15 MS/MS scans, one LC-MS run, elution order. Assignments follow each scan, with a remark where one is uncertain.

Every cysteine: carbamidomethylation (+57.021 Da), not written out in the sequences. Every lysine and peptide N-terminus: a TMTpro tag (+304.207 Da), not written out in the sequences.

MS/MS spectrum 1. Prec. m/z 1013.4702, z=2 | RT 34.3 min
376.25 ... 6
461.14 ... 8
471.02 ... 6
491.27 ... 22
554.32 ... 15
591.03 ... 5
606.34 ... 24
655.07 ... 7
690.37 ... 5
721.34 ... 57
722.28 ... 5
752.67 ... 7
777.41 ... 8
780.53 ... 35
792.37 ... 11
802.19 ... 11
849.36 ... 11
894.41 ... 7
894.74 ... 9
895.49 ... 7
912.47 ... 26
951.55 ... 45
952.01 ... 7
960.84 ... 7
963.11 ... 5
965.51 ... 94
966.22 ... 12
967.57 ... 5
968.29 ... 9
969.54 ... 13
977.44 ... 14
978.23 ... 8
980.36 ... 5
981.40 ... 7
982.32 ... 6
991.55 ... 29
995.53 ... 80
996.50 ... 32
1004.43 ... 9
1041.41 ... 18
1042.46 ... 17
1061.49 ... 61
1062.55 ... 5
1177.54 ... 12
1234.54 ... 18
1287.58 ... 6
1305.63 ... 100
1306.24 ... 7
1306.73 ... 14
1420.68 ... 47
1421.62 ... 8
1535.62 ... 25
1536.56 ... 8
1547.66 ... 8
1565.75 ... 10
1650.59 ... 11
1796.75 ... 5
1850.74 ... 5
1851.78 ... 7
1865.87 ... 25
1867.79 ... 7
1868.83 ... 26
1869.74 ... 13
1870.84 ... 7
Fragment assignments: y5 (461.14), y8 (690.37), y9 (777.41), y11 (965.51), y13 (1177.54), y14 (1234.54), y15 (1305.63), y16 (1420.68), y17 (1535.62), y18 (1650.59), b1 (376.25), b2 (491.27), b3 (606.34), b4 (721.34), b5 (792.37), b6 (849.36), b8 (1061.49), b14 (1565.75), b18 (1851.78), y15-H2O (1287.58), b14-H2O (1547.66), parent-H2O++ (1004.43), b4 isotope (722.28), y16 isotope (1421.62), y17 isotope (1536.56)
Match: ADDDAGPDSTSGTAGTGAR - almost certain, 99%
Intensity explained: 51%
Species: Streptomyces formicae
Neutral mass: 2024.926 Da
Stretches of unproven order: P7-D8, S9-T10, G12-A14, G15-A18

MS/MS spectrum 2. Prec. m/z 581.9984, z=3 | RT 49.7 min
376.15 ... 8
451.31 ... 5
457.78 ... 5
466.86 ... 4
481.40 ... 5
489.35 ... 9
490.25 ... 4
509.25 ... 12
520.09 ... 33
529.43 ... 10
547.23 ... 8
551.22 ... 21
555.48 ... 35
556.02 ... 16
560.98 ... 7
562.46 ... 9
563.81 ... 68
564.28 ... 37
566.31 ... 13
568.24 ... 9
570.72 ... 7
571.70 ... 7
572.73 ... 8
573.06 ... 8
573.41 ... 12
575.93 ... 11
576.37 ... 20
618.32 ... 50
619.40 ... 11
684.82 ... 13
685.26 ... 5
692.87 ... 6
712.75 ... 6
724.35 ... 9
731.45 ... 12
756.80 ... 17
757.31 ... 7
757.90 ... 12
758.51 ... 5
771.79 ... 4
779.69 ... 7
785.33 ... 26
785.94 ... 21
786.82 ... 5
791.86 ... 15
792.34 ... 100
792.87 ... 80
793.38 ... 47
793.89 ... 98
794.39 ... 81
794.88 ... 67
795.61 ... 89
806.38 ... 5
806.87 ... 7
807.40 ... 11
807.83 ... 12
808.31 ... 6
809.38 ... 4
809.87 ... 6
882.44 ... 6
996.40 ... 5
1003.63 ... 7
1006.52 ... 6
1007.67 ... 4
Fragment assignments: y10++ (563.81), y12++ (684.82), b1 (376.15), b2 (489.35), b3 (618.32), b4 (731.45), b6++ (466.86), b7 (1003.63), b10++ (692.87), b11++ (756.80), b12++ (785.33), y5-NH3 (568.24), parent-H2O+++ (576.37), b3 isotope (619.40)
Match: ALELNSARPQQGR - almost certain, 99%
Intensity explained: 21%
Species: Streptomyces formicae
Neutral mass: 1742.973 Da
Stretches of unproven order: N5-S6, R8-Q10

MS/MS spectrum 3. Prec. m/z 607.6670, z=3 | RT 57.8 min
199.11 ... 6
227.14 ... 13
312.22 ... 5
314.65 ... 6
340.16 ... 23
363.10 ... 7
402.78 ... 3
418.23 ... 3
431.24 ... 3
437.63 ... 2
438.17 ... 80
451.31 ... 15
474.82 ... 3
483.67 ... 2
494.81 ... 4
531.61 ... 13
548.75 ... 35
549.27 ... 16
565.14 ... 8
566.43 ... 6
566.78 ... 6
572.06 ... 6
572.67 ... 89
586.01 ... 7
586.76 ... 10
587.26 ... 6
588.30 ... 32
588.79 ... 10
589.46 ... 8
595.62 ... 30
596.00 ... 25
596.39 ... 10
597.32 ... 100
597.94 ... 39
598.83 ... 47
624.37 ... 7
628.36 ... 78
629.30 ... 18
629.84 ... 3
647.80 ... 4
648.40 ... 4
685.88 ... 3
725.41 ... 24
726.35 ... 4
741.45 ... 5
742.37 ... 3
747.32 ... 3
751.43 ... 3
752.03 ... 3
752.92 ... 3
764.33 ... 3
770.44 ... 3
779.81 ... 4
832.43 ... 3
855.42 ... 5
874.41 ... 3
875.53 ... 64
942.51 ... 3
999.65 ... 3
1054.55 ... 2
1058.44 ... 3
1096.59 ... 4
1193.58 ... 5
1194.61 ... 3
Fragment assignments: y4 (418.23), y6 (628.36), y7 (741.45), y8 (855.42), y9 (942.51), y10 (999.65), y11 (1096.59), y11++ (548.75), b3 (624.37), b4 (725.41), b9 (1193.58), b9++ (597.32), b12++ (752.92), b9-H2O++ (588.30), y5 or b8-H2O++ (531.61), y6 isotope (629.30), b4 isotope (726.35), y7 isotope (742.37), b9 isotope (1194.61)
Match: TAM(ox)TPGSNIPLTAAR - almost certain, 99%
Intensity explained: 37%
Species: Streptomyces formicae
Neutral mass: 1819.979 Da
Stretches of unproven order: T1-M3, P10-L11, A13-R15

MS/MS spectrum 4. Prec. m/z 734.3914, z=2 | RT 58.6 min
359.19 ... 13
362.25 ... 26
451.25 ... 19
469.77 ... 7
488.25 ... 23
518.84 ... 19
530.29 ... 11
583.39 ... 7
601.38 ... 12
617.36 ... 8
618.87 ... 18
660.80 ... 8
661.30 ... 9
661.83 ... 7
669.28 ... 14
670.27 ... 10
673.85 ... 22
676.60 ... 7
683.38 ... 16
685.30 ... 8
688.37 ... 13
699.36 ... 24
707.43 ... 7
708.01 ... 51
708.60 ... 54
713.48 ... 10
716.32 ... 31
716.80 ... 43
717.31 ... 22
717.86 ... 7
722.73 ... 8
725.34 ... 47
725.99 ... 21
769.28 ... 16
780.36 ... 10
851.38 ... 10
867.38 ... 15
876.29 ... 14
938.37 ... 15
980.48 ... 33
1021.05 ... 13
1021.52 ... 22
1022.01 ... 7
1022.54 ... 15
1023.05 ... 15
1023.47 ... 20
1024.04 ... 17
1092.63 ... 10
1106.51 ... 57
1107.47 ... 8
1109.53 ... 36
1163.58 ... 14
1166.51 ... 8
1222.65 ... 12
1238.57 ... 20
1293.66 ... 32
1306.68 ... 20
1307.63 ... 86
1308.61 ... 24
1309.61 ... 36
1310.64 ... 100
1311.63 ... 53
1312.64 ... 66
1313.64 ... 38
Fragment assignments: y3 (359.19), y4 (488.25), y5 (617.36), y6 (780.36), y7 (867.38), y8 (938.37), y8++ (469.77), y10 (1106.51), b1 (362.25), b3 (530.29), b4 (601.38), b5 (688.37), b6 (851.38), b7 (980.48), b8 (1109.53), b9 (1222.65), b10 (1293.66), b4-H2O (583.39), parent-H2O++ (725.34), y10 isotope (1107.47)
Match: GPAASYEELAR - almost certain, 99%
Intensity explained: 27%
Neutral mass: 1466.768 Da
Stretches of unproven order: P2-A3

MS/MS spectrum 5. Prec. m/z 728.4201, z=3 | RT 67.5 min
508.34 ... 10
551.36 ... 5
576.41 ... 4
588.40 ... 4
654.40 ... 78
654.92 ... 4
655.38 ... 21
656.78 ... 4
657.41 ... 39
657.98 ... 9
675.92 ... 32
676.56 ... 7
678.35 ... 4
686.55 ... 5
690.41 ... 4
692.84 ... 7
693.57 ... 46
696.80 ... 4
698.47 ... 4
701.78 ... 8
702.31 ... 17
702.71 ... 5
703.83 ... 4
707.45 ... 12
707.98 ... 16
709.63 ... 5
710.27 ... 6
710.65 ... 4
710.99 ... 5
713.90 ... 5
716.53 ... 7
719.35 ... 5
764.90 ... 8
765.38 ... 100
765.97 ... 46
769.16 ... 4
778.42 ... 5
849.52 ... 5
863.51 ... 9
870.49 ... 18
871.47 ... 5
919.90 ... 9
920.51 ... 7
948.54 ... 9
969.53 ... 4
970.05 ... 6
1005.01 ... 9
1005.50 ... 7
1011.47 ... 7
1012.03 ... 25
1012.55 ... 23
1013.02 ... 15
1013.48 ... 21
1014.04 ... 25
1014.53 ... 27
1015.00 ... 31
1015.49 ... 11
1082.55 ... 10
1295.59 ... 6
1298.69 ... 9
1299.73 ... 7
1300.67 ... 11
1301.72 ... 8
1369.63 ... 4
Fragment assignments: y6 (654.40), y8 (870.49), y10 (1082.55), b3 (576.41), b8++ (551.36), b10++ (657.41), b11++ (707.98), b12++ (765.38), b14++ (863.51), b15++ (919.90), b16++ (969.53), b17++ (1005.01), y8 isotope (871.47)
Match: SLAAGQLRPDTDPVLVAR - almost certain, 99%
Intensity explained: 35%
Species: Streptomyces formicae
Neutral mass: 2182.238 Da
Stretches of unproven order: S1-A3, A4-R8, P9-D10, P13-V14

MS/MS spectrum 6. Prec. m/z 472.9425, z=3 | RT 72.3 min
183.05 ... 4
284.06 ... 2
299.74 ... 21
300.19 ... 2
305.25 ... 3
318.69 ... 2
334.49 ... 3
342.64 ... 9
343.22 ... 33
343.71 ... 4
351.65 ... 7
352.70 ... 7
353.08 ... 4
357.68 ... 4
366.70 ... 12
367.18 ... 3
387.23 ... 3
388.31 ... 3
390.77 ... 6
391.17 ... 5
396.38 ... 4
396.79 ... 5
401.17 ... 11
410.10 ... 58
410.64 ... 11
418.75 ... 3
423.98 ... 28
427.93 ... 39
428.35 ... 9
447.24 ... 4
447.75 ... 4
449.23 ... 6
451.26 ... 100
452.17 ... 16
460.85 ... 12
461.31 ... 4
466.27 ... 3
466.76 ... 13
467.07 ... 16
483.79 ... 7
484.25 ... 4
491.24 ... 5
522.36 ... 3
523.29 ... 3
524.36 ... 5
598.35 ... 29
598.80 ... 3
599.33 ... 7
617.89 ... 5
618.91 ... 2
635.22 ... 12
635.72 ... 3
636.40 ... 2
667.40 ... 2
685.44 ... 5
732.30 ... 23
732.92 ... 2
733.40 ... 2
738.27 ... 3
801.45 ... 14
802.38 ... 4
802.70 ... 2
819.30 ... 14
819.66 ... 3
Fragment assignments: y1 (451.26), y2 (598.35), y2++ (299.74), y3 (685.44), y3++ (343.22), b2 (449.23), b4 (732.30), b4++ (366.70), b5 (819.30), b5++ (410.10), b5-H2O (801.45), b5-H2O++ (401.17), parent-H2O+++ (467.07), y1 isotope (452.17), b5-H2O isotope (802.38)
Match: SGPWSFK - highly likely, 95%
Intensity explained: 56%
Species: Streptomyces formicae
Neutral mass: 1415.806 Da
Stretches of unproven order: S1-G2, P3-W4

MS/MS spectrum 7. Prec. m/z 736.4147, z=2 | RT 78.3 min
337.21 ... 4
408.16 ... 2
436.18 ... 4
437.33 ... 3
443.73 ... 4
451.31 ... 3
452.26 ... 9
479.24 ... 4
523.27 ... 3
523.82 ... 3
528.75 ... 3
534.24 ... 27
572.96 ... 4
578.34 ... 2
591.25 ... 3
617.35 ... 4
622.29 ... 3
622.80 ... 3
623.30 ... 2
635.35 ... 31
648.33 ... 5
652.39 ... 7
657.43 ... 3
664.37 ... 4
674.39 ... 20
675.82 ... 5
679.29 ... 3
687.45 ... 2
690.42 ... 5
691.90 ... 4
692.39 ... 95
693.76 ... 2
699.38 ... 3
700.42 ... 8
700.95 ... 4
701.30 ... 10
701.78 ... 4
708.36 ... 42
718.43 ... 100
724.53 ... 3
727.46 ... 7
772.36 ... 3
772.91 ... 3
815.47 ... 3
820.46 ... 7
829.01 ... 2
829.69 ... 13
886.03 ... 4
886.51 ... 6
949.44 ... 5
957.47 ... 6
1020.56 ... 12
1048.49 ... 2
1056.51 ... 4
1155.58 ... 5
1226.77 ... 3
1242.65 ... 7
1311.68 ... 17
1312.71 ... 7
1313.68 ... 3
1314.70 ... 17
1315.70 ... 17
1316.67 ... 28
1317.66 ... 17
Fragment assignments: y7 (657.43), y8 (820.46), y9 (949.44), y10 (1020.56), b1 (452.26), b2 (523.27), b3 (652.39), b4 (815.47), b5 (886.51), b6 (957.47), b7 (1056.51), b8 (1155.58), b9 (1226.77), parent-H2O++ (727.46)
Match: FAEYAAVVAAR - highly likely, 90%
Intensity explained: 12%
Species: Streptomyces formicae
Neutral mass: 1470.815 Da
Stretches of unproven order: A10-R11

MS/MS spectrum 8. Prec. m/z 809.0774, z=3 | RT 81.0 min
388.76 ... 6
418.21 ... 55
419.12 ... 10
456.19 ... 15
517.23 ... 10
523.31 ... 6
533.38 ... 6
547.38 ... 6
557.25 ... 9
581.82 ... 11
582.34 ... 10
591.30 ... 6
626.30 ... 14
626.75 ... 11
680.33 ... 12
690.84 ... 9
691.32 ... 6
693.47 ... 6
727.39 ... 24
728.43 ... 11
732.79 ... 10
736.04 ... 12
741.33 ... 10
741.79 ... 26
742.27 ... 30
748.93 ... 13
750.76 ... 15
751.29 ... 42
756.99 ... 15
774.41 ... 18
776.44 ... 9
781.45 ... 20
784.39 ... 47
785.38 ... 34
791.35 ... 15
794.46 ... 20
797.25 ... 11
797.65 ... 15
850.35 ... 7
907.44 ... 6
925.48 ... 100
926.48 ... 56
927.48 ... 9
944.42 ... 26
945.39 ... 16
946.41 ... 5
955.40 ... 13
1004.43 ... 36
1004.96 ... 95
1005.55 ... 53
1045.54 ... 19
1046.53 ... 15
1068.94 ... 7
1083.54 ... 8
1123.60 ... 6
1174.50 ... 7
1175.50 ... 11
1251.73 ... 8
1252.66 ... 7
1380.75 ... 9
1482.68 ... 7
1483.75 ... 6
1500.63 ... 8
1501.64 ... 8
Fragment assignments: y3 (418.21), y4 (517.23), y6 (727.39), y7 (784.39), y8 (944.42), y9 (1045.54), y9++ (523.31), y10 (1174.50), y14 (1500.63), y14++ (751.29), b3 (693.47), b4 (794.46), b5 (925.48), b7 (1123.60), b9 (1251.73), b9++ (626.30), b10 (1380.75), b10++ (690.84), b11++ (741.33), b13++ (850.35), b15++ (955.40), b16++ (1004.96), y14-H2O (1482.68), b4-H2O (776.44), b5-H2O (907.44), b6-NH3 (1005.55), y3 isotope (419.12), y6 isotope (728.43), b5 isotope (926.48), y8 isotope (945.39), y9 isotope (1046.53), b9 isotope (1252.66), y14-H2O isotope (1483.75), y14 isotope (1501.64)
Match: QFLTMPTGAETCGPLVQDR - almost certain, 99%
Intensity explained: 65%
Species: Streptomyces formicae
Neutral mass: 2424.210 Da
Stretches of unproven order: Q1-L3, P6-T7, G8-A9, P14-L15, Q17-R19

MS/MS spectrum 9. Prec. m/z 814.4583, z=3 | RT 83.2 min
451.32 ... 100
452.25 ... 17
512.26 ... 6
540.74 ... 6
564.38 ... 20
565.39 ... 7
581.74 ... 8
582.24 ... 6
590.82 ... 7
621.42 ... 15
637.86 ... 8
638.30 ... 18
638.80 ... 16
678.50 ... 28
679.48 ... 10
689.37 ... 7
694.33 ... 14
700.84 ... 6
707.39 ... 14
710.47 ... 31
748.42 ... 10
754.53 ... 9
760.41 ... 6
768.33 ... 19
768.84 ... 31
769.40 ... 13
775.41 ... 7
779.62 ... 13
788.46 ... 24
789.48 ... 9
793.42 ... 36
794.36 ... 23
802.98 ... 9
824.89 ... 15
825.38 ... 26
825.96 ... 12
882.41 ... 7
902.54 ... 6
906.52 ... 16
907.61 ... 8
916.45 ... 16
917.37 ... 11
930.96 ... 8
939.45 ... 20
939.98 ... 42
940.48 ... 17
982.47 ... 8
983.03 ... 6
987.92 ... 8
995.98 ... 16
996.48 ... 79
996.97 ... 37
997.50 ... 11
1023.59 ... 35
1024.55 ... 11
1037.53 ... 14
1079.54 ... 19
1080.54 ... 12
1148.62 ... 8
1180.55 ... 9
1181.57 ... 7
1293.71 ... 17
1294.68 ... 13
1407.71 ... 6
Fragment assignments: y1 (451.32), y2 (564.38), y3 (621.42), y4 (678.50), y5 (793.42), y6 (906.52), y8 (1148.62), b4 (689.37), b5 (788.46), b6 (916.45), b7 (1079.54), b8 (1180.55), b8++ (590.82), b9 (1293.71), b10 (1407.71), b11++ (768.84), b12++ (825.38), b13++ (882.41), b15++ (939.98), b16++ (996.48), y5-H2O (775.41), y11-H2O++ (754.53), b9-H2O++ (638.30), a5 (760.41), y1 isotope (452.25), y2 isotope (565.39), y4 isotope (679.48), b5 isotope (789.48), y5 isotope (794.36), y6 isotope (907.61), b6 isotope (917.37), b7 isotope (1080.54), b8 isotope (1181.57), b9 isotope (1294.68)
Match: AGQQVQYTLNQLDGGLK - about even, 50%; alternatively AGQQVQYTLNQIDGGLK - about even, 50%
The sequence fits with Ile and with Leu.
Neutral mass: 2440.353 Da

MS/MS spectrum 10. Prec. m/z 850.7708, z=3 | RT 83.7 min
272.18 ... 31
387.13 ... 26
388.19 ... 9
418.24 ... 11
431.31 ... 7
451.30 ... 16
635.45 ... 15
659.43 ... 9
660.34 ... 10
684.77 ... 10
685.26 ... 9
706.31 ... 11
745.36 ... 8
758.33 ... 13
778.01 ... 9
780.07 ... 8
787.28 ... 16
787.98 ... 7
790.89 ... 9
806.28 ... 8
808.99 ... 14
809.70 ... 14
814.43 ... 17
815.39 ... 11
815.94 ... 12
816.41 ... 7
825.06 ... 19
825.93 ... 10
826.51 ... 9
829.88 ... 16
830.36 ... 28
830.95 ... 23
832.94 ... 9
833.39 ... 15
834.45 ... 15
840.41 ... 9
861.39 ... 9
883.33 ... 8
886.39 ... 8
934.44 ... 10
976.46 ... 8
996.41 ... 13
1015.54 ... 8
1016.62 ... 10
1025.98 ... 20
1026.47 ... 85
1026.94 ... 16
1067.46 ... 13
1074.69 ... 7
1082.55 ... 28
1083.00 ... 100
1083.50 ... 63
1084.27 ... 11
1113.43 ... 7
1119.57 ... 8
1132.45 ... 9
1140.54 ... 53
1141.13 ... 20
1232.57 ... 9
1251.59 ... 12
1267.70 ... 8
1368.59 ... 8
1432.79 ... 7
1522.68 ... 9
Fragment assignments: y2 (272.18), y3 (387.13), y6 (685.26), y10 (1119.57), y15++ (832.94), y20++ (1067.46), b1 (418.24), b4 (659.43), b5 (758.33), b6 (886.39), b7 (1015.54), b9 (1232.57), b12++ (745.36), b13++ (809.70), b14++ (883.33), b17++ (1026.47), b18++ (1083.00), b19++ (1140.54), y3 isotope (388.19)
Match: LAGIVQEGCAQGEFTNALDPR - highly likely, 90%
Intensity explained: 42%
Species: Streptomyces formicae
Neutral mass: 2549.291 Da
Stretches of unproven order: A2-I4, G8-C9, A10-Q11, N16-A17, P20-R21

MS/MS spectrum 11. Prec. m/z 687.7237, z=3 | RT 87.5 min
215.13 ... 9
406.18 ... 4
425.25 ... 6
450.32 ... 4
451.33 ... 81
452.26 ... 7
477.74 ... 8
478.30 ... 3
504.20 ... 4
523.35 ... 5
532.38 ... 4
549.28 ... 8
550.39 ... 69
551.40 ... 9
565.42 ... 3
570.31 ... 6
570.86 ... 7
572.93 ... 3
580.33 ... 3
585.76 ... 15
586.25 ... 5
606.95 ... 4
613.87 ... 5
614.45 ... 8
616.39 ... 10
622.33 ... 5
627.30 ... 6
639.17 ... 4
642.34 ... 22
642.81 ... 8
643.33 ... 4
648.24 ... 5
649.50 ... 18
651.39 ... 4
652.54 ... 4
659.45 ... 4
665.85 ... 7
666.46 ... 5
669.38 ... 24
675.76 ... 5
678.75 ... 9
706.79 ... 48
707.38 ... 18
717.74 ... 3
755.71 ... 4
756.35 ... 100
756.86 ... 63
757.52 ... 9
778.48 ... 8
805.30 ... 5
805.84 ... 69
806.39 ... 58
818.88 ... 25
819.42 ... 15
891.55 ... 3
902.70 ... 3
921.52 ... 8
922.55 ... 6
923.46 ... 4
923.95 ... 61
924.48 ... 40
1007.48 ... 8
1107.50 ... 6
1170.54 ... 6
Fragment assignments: y1 (451.33), y2 (550.39), y4 (778.48), y5 (891.55), b7 (1007.48), b8 (1170.54), b8++ (585.76), b9++ (642.34), b10++ (706.79), b11++ (756.35), b12++ (805.84), y2-H2O (532.38), b4-H2O (659.45), y3 or y8++ (649.50), y1 isotope (452.26), y2 isotope (551.40)
Match: SVEGSGWYLEVVK - highly likely, 90%
Intensity explained: 47%
Species: Streptomyces formicae
Neutral mass: 2060.149 Da
Stretches of unproven order: S1-W7

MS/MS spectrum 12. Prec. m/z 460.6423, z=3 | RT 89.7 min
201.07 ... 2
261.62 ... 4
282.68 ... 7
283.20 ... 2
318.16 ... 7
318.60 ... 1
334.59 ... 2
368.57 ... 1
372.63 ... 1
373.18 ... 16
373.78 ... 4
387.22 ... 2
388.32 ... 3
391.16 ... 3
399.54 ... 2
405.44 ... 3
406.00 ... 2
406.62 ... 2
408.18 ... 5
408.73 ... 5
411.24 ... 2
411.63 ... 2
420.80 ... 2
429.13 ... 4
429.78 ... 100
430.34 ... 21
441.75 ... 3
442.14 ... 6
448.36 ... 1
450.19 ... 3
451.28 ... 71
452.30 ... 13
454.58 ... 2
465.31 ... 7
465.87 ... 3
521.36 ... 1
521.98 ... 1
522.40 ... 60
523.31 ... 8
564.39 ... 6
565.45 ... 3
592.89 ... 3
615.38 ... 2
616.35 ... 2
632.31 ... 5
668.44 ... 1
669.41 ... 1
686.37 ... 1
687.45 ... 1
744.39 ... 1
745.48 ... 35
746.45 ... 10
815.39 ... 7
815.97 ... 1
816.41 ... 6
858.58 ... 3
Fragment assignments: y1 (451.28), y2 (522.40), b3 (632.31), b4 (745.48), b4++ (373.18), b5 (858.58), b5++ (429.78), b6++ (465.31), y1 isotope (452.30), y2 isotope (523.31), b4 isotope (746.45)
Match: IVDLLAK - highly likely, 90%
Intensity explained: 69%
Neutral mass: 1378.905 Da
Stretches of unproven order: I1-D3

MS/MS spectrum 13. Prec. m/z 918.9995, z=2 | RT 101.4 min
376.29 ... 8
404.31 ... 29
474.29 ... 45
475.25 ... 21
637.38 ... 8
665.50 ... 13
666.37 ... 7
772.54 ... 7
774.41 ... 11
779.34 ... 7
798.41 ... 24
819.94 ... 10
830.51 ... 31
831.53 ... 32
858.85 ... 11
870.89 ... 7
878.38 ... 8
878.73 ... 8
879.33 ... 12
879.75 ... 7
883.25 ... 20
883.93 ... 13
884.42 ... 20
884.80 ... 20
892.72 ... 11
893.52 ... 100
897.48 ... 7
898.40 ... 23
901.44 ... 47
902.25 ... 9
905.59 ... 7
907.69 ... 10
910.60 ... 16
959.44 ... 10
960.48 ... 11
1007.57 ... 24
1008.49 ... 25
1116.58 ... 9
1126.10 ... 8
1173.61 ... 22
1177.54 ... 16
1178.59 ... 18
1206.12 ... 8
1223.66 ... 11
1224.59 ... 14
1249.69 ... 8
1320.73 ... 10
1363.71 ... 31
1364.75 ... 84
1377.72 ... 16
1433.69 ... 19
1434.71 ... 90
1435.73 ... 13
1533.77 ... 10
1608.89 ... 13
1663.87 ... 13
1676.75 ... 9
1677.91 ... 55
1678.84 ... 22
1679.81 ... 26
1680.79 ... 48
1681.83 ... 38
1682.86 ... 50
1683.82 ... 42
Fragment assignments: y3 (474.29), y7 (830.51), y8 (959.44), y14 (1433.69), b1 (404.31), b4 (665.50), b6 (779.34), b7 (878.38), b8 (1007.57), b10 (1177.54), b12 (1363.71), a1 (376.29), a4 (637.38), b4 isotope (666.37)
Match: VGGFGGVEGLADWLR - highly likely, 90%
Intensity explained: 19%
Species: Streptomyces formicae
Neutral mass: 1835.984 Da
Stretches of unproven order: G2-F4, G9-L10, A11-D12, W13-R15

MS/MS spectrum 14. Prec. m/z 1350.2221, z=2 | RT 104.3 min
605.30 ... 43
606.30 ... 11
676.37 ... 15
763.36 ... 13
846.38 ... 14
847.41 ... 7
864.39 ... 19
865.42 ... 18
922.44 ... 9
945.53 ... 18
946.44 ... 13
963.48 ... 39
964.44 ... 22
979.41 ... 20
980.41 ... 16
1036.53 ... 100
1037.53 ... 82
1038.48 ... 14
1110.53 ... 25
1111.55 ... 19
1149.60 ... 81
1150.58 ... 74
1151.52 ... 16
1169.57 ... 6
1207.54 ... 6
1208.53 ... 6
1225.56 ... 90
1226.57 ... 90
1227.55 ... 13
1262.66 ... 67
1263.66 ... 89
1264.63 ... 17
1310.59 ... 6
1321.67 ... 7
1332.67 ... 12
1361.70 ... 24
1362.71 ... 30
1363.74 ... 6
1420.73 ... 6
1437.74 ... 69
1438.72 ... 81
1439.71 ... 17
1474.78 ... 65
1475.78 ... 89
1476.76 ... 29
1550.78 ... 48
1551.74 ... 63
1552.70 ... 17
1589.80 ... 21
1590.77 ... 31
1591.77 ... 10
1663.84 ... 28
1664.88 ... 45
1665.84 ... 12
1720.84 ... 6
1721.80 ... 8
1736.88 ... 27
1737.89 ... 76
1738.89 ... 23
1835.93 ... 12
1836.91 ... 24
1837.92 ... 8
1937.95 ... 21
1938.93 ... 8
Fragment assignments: y9 (865.42), y10 (922.44), y11 (979.41), y12 (1036.53), y13 (1149.60), y14 (1262.66), y15 (1361.70), y16 (1474.78), y17 (1589.80), y18 (1736.88), y19 (1835.93), b3 (605.30), b4 (676.37), b5 (763.36), b6 (864.39), b7 (963.48), b8 (1110.53), b9 (1225.56), b11 (1437.74), b12 (1550.78), b13 (1663.84), b14 (1720.84), b6-H2O (846.38), b7-H2O (945.53), b9-H2O (1207.54), b10-NH3 (1321.67), b11-NH3 (1420.73), a10 (1310.59), b3 isotope (606.30), b7 isotope (964.44), y12 isotope (1037.53), b8 isotope (1111.55), y13 isotope (1150.58), b14 isotope (1721.80)
Match: ANDASTVFDLVILGGGSGGYAAALR - almost certain, 99%
Intensity explained: 56%
Neutral mass: 2698.430 Da
Stretches of unproven order: A1-D3, S17-R25

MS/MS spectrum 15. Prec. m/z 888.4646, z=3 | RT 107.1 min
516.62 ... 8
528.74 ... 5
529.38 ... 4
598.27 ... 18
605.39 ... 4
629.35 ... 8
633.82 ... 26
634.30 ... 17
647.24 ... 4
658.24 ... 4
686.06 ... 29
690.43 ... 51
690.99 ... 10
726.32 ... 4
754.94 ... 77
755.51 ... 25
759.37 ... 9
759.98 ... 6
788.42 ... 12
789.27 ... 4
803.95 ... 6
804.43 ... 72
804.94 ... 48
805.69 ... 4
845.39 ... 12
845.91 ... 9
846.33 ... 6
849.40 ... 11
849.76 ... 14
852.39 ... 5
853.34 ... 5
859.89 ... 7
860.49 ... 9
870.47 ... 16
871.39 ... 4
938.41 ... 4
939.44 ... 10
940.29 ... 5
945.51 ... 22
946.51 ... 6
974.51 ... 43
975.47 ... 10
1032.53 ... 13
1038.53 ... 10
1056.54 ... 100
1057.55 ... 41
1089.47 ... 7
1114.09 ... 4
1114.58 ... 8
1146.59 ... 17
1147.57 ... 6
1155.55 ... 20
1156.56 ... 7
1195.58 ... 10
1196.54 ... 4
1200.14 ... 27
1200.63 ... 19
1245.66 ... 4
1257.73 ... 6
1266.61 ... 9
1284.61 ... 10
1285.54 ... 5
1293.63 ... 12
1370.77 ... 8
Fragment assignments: y5 (605.39), y8 (945.51), y9 (1032.53), y10 (1089.47), y11 (1146.59), y12 (1293.63), y12++ (647.24), y15++ (845.91), y17++ (938.41), b7 (974.51), b9 (1257.73), b9++ (629.35), b10 (1370.77), b10++ (686.06), b11++ (759.37), b14++ (859.89), y7-H2O (870.47), y21-H2O++ (1114.58), y7-H2O isotope (871.39), y8 isotope (946.51), b7 isotope (975.47), y11 isotope (1147.57)
Match: LADLAGEPWIFGGSGPWSEITR - highly likely, 90%
Intensity explained: 25%
Species: Streptomyces formicae
Neutral mass: 2662.372 Da
Stretches of unproven order: L1-A5, G6-E7, P8-W9, G15-W17, S18-R22

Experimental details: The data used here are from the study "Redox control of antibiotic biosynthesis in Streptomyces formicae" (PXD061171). This one is from Streptomyces formicae. The sample: material: whole-cell biomass; medium: SFM agar; time: 5 days growth. The sample was digested using trypsin. The instrument was Orbitrap Eclipse, and the fragmentation method was CID. Low-resolution MS/MS; allow 0.5 m/z on fragment masses.